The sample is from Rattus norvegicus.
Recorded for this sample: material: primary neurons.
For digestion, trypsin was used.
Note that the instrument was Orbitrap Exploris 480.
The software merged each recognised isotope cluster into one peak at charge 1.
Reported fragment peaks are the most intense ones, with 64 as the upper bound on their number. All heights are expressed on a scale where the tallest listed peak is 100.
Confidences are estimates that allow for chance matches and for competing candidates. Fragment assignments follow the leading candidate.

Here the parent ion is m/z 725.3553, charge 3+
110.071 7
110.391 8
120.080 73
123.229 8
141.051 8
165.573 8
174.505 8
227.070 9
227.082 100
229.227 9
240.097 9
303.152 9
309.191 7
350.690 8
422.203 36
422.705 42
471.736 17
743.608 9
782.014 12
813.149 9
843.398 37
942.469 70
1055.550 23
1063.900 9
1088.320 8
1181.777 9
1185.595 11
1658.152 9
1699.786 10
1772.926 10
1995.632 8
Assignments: b7 (843.398); b8 (942.469); b9 (1055.550)
Putative peptide: (ac)-WPLYSPGVLPSC(cam)RM(ox)AEPR, probability 0.60
Precursor neutral mass: 2173.044 Da